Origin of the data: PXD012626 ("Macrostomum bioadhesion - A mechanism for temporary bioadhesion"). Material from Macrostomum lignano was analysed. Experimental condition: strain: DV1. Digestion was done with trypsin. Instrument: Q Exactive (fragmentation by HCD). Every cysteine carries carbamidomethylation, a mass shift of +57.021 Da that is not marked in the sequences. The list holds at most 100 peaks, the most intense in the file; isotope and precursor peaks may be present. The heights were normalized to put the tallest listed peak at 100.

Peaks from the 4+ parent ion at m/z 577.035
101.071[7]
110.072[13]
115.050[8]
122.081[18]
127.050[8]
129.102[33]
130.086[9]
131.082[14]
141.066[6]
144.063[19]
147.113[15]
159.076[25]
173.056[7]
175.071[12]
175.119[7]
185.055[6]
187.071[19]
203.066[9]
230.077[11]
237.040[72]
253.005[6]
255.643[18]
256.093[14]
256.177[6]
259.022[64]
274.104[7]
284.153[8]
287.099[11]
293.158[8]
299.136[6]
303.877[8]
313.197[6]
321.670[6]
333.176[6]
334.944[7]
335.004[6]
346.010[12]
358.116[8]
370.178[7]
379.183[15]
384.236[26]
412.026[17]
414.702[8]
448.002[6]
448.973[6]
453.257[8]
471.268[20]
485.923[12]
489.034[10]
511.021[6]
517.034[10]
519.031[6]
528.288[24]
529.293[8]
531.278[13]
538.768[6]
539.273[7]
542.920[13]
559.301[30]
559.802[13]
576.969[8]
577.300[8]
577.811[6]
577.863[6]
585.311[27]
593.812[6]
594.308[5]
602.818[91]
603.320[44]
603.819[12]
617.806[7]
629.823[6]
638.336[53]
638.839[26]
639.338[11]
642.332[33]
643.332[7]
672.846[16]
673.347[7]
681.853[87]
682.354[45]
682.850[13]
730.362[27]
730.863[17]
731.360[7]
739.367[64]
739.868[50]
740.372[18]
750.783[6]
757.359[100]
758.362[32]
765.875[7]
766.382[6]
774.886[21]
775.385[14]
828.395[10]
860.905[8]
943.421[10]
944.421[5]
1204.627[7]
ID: RVGASGGGDADSASGSGTRKPTGEK - very high
Elemental formula: C90H153N33O38
Monoisotopic mass: 2304.1054 Da
Explained intensity: 77%
Fragment annotation:
b9	757.359
y12 2+	602.818
y14 2+	681.853
y15 2+	739.367
y13 2+	638.336
y15 2+ 13C	739.868
y14 2+ 13C	682.354
y12 2+ 13C	603.320
y1-H2O	129.102
b8	642.332
b9 13C	758.362
y11 2+	559.301
y15-H2O 2+	730.362
b7	585.311
b4	384.236
y13 2+ 13C	638.839
AS internal	159.076
b6	528.288
y16 2+	774.886
b5	471.268
DA internal	187.071
b6-H2O 2+	255.643
y15 2+ 13C2	740.372
y15-H2O 2+ 13C	730.863
y14-H2O 2+	672.846
b9 2+	379.183
y1	147.113
ADS-H2O internal	256.093
AS-CO internal	131.082
y16 2+ 13C	775.385
y5	531.278
y14 2+ 13C2	682.850
y11 2+ 13C	559.802
y12 2+ 13C2	603.819
DS-CO internal	175.071
GGD internal	230.077
y13 2+ 13C2	639.338
GGGD internal	287.099
b11	943.421
b10	828.395
DS internal	203.066
y1-NH3	130.086
y18 2+	860.905
GG internal	115.050
b7-H2O 2+	284.153
b6 13C	529.293
b5-H2O	453.257
b7 2+	293.158
b10 2+	414.702
ADS internal	274.104
b8 13C	643.332
y14-H2O 2+ 13C	673.347
GD internal	173.056
b9-H2O 2+	370.178
y12	1204.627
y15-H2O 2+ 13C2	731.360
y16-H2O 2+	765.875
AS-H2O internal	141.066
b3	313.197
y12-H2O 2+	593.812
y13-NH3 2+	629.823
b8 2+	321.670
DS-H2O internal	185.055
b2	256.177
y16-H2O 2+ 13C	766.382
y3	333.176
b11 13C	944.421